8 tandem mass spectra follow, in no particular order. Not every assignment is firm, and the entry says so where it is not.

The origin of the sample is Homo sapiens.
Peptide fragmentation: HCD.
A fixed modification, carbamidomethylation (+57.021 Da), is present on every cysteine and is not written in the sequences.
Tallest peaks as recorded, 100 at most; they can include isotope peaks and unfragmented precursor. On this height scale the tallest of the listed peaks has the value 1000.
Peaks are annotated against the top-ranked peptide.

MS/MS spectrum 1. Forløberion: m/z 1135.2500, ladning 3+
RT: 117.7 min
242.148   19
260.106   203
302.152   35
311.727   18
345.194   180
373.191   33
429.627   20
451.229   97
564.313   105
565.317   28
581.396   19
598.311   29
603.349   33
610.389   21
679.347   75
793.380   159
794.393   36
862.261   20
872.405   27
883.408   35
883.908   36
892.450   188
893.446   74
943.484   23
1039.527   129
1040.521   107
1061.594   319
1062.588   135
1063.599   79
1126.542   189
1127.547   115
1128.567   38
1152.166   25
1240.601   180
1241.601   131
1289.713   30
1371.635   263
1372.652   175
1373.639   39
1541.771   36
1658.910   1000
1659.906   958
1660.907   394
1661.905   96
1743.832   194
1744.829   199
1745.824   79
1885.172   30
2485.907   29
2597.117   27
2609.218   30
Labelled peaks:
mz,ion
1371.635,y11
260.106,internal-AMG
1744.829,y15 isotope
1743.832,y15
1126.542,y9
892.450,y7
1240.601,y10
793.380,y6
1241.601,y10 isotope
1039.527,y8
1127.547,y9 isotope
564.313,y4
451.229,y3
1745.824,y15 2nd isotope
679.347,y5
893.446,y7 isotope
1541.771,y13
302.152,internal-MGI
373.191,internal-AMGI
565.317,y4 isotope
872.405,y15^2+
Best match: (+42.01)-KVLKQVHPDTGISSKAMGIMNSFVNDIFER
Estimated confidence: 0.90
Formula: C150H243N41O45S2

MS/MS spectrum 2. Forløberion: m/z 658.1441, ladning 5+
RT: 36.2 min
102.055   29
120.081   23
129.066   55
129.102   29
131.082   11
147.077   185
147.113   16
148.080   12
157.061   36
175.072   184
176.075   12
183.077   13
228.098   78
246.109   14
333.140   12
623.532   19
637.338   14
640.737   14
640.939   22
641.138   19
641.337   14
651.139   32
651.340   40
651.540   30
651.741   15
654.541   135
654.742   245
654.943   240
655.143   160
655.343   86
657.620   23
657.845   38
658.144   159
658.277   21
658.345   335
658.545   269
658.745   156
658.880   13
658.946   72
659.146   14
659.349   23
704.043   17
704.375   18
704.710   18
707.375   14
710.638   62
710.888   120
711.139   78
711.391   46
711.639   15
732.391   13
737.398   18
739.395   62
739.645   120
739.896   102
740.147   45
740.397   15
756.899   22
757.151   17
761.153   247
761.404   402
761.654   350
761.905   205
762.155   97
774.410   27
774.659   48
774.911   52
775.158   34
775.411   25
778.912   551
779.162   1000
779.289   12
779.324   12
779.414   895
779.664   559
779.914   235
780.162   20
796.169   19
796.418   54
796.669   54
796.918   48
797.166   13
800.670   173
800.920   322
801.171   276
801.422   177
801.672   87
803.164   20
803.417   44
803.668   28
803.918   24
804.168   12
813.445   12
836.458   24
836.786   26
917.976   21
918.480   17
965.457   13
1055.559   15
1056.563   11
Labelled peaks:
mz,ion
658.345,parent^5+ isotope
658.545,parent^5+ 2nd isotope
654.742,parent-NH3^5+
654.943,parent-NH3^5+ isotope
147.077,a2
175.072,b2
655.143,parent-NH3^5+ 2nd isotope
658.144,parent^5+
658.745,parent^5+ 3rd isotope
654.541,parent-H2O^5+
655.343,parent-NH3^5+ 3rd isotope
228.098,b3-H2O
651.340,b18^3+
157.061,b2-H2O
102.055,immonium E
129.102,y1-H2O
836.786,y21^3+ isotope
836.458,y21^3+
120.081,immonium F
640.939,y28^5+ isotope
917.976,y15^2+
641.138,y28^5+ 2nd isotope
704.710,y17^3+ 2nd isotope
704.375,y17^3+ isotope
704.043,y17^3+
918.480,y15^2+ isotope
147.113,y1
1055.559,y17^2+
641.337,y28^5+ 3rd isotope
707.375,y6
246.109,b3
640.737,y28^5+
965.457,y8
732.391,y12^2+
148.080,a2 isotope
176.075,b2 isotope
333.140,b4
Best match: SSASDGFKANLVFKEIEKKLEEEGEQFVK
Estimated confidence: 0.90
Formula: C147H232N36O49

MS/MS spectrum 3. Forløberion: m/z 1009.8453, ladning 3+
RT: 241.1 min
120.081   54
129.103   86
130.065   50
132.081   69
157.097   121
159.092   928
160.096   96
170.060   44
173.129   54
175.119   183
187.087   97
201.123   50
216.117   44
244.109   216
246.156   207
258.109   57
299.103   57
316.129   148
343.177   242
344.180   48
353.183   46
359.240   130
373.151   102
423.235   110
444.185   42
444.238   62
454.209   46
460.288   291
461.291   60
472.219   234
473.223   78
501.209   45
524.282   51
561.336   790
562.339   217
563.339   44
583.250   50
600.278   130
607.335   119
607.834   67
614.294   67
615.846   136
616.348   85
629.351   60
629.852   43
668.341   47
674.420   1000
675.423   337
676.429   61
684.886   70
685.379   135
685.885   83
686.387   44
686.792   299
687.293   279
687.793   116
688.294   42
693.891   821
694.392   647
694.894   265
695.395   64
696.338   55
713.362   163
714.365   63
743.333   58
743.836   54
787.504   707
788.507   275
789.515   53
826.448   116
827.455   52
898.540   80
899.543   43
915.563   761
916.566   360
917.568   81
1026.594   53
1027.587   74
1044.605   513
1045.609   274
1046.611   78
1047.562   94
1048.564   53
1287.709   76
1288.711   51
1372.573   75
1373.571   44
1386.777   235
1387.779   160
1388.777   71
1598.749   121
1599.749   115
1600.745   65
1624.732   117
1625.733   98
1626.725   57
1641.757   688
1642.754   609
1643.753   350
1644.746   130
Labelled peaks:
mz,ion
674.420,y6
159.092,immonium W
693.891,y12^2+
561.336,y5
915.563,y8
787.504,y7
1641.757,b13
694.392,y12^2+ isotope
1642.754,b13 isotope
1044.605,y9
916.566,y8 isotope
1643.753,b13 2nd isotope
675.423,y6 isotope
460.288,y4
788.507,y7 isotope
1045.609,y9 isotope
694.894,y12^2+ 2nd isotope
343.177,internal-VGW
1386.777,y12
472.219,internal-VGWE
562.339,y5 isotope
244.109,internal-GW
246.156,y2
175.119,y1
1387.779,y12 isotope
316.129,internal-WE
615.846,y10^2+
685.379,y12-NH3^2+
359.240,y3
1644.746,b13 3rd isotope
157.097,internal-VG
607.335,y10-NH3^2+
1624.732,b13-NH3
373.151,internal-GWE
1625.733,b13-NH3 isotope
160.096,immonium W isotope
129.103,internal-VG-CO
616.348,y10^2+ isotope
685.885,y12-NH3^2+ isotope
917.568,y8 2nd isotope
898.540,y8-NH3
1046.611,y9 2nd isotope
473.223,internal-VGWE isotope
1287.709,y11
1027.587,y9-NH3
1388.777,y12 2nd isotope
684.886,y12-H2O^2+
607.834,y10-NH3^2+ isotope
695.395,y12^2+ 3rd isotope
676.429,y6 2nd isotope
461.291,y4 isotope
743.333,b12^2+
258.109,internal-EQ
1626.725,b13-NH3 2nd isotope
743.836,b12^2+ isotope
789.515,y7 2nd isotope
1026.594,y9-H2O
1288.711,y11 isotope
344.180,internal-VGW isotope
501.209,internal-GWEQ
563.339,y5 2nd isotope
686.387,y12-NH3^2+ 2nd isotope
899.543,y8-NH3 isotope
Best match: DN(+0.98)KHTNYTMEHIRVGWEQLLTTIAR
Estimated confidence: 0.60
Not ruled out: DNKHTN(+0.98)YTMEHIRVGWEQLLTTIAR (confidence 0.35)
These differ only in where the modification sits.

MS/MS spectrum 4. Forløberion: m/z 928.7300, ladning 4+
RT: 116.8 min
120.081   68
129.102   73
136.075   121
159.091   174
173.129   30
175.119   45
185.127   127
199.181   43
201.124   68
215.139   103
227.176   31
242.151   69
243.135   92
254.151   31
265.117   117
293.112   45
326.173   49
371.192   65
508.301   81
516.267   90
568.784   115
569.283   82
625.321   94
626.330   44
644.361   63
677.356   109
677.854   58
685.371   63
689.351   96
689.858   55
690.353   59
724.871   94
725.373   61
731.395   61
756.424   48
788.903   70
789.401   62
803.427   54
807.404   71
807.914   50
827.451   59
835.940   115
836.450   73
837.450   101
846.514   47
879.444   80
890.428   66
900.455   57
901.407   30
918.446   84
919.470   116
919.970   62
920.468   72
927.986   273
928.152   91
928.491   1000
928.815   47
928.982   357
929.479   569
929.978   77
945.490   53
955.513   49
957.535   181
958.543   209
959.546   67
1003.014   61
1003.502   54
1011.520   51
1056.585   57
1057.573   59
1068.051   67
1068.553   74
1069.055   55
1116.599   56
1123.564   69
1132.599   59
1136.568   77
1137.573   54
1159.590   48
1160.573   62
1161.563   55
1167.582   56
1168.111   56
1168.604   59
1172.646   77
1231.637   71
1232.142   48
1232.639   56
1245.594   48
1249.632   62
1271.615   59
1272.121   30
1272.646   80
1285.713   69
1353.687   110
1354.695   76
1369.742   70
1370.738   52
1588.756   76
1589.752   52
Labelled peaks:
mz,ion
568.784,b9^2+
689.351,b11^2+
625.321,b10^2+
724.871,b12^2+
516.267,y5
569.283,b9^2+ isotope
1272.646,y12
879.444,b7
1136.568,b9
1068.553,y19^2+ isotope
1231.637,y22^2+
788.903,b13^2+
1123.564,y20-NH3^2+
1068.051,y19^2+
371.192,internal-EIQ
644.361,y6
789.401,b13^2+ isotope
1249.632,b10
725.373,b12^2+ isotope
731.395,y7
1003.014,y18-NH3^2+
690.353,b11^2+ 2nd isotope
900.455,b15-H2O^2+
1167.582,y21^2+
1232.639,y22^2+ 2nd isotope
1069.055,y19^2+ 2nd isotope
689.858,b11^2+ isotope
1137.573,b9 isotope
945.490,y9
1011.520,y18^2+
326.173,internal-PDL
1232.142,y22^2+ isotope
1159.590,y11
Best match: KLHEEEIQELQAQIQEQHVQIDVDVSKPDLTA isolated at M+1
Estimated confidence: 0.90
Formula: C160H260N44O57

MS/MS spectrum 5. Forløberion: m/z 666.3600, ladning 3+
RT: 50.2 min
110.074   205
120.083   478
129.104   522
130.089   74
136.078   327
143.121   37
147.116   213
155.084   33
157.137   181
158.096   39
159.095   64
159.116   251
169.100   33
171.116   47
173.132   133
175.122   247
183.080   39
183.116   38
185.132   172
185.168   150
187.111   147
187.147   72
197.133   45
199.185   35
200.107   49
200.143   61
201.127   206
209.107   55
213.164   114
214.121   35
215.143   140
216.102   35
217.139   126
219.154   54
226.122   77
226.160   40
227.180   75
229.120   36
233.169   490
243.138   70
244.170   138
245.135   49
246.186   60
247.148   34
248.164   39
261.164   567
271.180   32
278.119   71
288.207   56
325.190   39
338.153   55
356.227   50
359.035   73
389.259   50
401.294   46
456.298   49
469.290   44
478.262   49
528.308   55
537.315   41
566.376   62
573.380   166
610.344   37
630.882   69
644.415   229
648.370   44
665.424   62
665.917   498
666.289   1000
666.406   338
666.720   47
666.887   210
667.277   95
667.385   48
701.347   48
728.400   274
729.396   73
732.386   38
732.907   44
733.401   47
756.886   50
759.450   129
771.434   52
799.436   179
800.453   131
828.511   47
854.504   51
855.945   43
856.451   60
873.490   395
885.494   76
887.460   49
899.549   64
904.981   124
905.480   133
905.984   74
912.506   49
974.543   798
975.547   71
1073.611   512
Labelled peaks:
mz,ion
974.543,y9
1073.611,y10
120.083,immonium F
873.490,y8
175.122,y1
644.415,y6
110.074,immonium H
573.380,y5
759.450,y7
975.547,y9 isotope
288.207,y2
528.308,y10-H2O^2+
389.259,internal-KLF
912.506,y16-NH3^2+
401.294,y3
537.315,y10^2+
158.096,y1-NH3
271.180,y2-NH3
Best match: (+42.01)-NHLEKLFVTNDAATILR
Estimated confidence: 0.90
Formula: C89H145N25O27

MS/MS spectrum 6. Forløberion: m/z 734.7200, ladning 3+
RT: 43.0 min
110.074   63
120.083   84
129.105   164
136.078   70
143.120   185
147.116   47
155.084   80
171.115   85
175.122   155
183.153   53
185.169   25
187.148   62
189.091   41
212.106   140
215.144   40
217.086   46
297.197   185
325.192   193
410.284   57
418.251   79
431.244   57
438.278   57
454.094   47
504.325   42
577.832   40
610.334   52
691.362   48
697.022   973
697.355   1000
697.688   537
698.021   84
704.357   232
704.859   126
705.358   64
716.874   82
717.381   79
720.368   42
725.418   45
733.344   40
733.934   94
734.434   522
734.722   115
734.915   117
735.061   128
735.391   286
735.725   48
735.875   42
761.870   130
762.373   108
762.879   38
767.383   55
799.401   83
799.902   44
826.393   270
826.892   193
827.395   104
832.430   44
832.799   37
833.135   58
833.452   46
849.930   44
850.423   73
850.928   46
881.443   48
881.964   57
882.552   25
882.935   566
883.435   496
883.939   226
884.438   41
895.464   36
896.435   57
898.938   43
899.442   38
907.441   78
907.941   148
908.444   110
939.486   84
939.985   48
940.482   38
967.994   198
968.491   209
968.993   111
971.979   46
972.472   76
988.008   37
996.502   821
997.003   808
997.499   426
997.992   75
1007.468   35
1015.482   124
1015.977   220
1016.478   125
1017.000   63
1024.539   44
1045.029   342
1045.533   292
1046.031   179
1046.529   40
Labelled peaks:
mz,ion
697.355,y19^3+ isotope
697.022,y19^3+
996.502,y18^2+
997.003,y18^2+ isotope
882.935,y15^2+
697.688,y19^3+ 2nd isotope
883.435,y15^2+ isotope
997.499,y18^2+ 2nd isotope
1045.029,y19^2+
1045.533,y19^2+ isotope
735.391,parent^3+ 2nd isotope
826.393,y14^2+
704.357,y12^2+
883.939,y15^2+ 2nd isotope
968.491,y17^2+ isotope
967.994,y17^2+
325.192,b4
826.892,y14^2+ isotope
1046.031,y19^2+ 2nd isotope
212.106,internal-PGG
761.870,y13^2+
735.061,parent^3+ isotope
704.859,y12^2+ isotope
734.722,parent^3+
968.993,y17^2+ 2nd isotope
762.373,y13^2+ isotope
827.395,y14^2+ 2nd isotope
939.486,y16^2+
698.021,y19^3+ 3rd isotope
997.992,y18^2+ 3rd isotope
705.358,y12^2+ 2nd isotope
438.278,b5
183.153,a2
939.985,y16^2+ isotope
735.725,parent^3+ 3rd isotope
884.438,y15^2+ 3rd isotope
1046.529,y19^2+ 3rd isotope
940.482,y16^2+ 2nd isotope
762.879,y13^2+ 2nd isotope
988.008,y18-NH3^2+
Best match: IPGGIIEDSCVLRGVM(+15.99)INKD
Estimated confidence: 0.90
Formula: C93H160N26O31S2

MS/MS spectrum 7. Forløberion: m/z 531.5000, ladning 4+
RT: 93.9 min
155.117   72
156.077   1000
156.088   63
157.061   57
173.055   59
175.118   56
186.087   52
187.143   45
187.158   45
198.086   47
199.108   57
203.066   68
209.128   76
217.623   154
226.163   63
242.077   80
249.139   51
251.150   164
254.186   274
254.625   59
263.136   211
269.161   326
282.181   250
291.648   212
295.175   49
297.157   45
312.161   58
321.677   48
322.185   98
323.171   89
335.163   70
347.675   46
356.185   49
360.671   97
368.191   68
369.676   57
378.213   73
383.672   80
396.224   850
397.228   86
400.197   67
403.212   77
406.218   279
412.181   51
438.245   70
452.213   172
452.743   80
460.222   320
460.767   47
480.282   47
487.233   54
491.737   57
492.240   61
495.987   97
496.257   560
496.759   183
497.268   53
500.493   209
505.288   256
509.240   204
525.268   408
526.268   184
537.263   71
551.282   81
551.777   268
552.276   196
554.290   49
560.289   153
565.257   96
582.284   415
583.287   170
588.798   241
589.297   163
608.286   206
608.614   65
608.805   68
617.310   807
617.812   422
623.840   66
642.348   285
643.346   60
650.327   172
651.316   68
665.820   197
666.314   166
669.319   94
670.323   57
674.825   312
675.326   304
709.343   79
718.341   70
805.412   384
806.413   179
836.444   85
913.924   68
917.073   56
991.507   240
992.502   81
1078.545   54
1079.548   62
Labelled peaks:
mz,ion
156.077,y1
617.310,y11^2+
496.257,y8^2+
617.812,y11^2+ isotope
805.412,y6
269.161,y2
674.825,y12^2+
675.326,y12^2+ isotope
642.348,y5
406.218,y3
551.777,y9-NH3^2+
505.288,y4
588.798,y10^2+
991.507,y8
665.820,y12-H2O^2+
552.276,y9-NH3^2+ isotope
496.759,y8^2+ isotope
806.413,y6 isotope
666.314,y12-NH3^2+
251.150,y2-H2O
589.297,y10^2+ isotope
560.289,y9^2+
551.282,y9-H2O^2+
992.502,y8 isotope
452.743,y7^2+
709.343,y13-H2O^2+
403.212,y6^2+
718.341,y13^2+
203.066,internal-SD
400.197,internal-VYH
643.346,y5 isotope
173.055,internal-DG
487.233,internal-SVYH
186.087,internal-GQ
321.677,y5^2+
Best match: (+42.01)-M(+15.99)VVNEGSDGGQSVYHVHLH
Estimated confidence: 0.90
Formula: C90H135N27O31S

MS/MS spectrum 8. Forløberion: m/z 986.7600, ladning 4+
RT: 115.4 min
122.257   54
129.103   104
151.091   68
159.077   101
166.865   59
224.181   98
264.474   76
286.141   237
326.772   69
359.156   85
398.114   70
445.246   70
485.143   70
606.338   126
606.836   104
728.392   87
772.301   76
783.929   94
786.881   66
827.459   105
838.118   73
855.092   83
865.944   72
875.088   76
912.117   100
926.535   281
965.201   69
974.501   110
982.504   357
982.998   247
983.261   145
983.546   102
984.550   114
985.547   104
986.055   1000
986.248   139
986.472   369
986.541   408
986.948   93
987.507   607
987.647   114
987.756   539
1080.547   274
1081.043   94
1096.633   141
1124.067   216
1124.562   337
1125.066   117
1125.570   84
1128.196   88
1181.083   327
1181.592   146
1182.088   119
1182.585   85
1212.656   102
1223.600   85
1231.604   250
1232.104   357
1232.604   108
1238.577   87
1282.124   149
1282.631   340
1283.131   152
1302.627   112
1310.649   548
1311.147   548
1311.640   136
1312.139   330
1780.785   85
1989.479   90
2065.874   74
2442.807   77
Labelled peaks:
mz,ion
1310.649,y25^2+
1311.147,y25^2+ isotope
982.504,parent-NH3^4+
1232.104,y23^2+ isotope
1282.631,y24^2+ isotope
1124.562,y21^2+ isotope
1312.139,y25^2+ 3rd isotope
1181.083,y22^2+
926.535,b10
1080.547,y20^2+
1231.604,y23^2+
286.141,internal-GID
1124.067,y21^2+
1283.131,y24^2+ 2nd isotope
1282.124,y24^2+
1181.592,y22^2+ isotope
1096.633,b12
1311.640,y25^2+ 2nd isotope
606.338,b13^2+
1182.088,y22^2+ 2nd isotope
1125.066,y21^2+ 2nd isotope
984.550,b11 isotope
1232.604,y23^2+ 2nd isotope
827.459,b9
985.547,b11 2nd isotope
606.836,b13^2+ isotope
983.546,b11
159.077,b2
783.929,b17-NH3^2+
1081.043,y20^2+ isotope
728.392,b8
359.156,b4
1182.585,y22^2+ 3rd isotope
1125.570,y21^2+ 3rd isotope
855.092,y24^3+
865.944,y16^2+
Best match: ASEAIKGAVVGIDLGTTNSCVAVMEGKQAKVLENAEGAR
Estimated confidence: 0.90
Formula: C165H283N49O58S2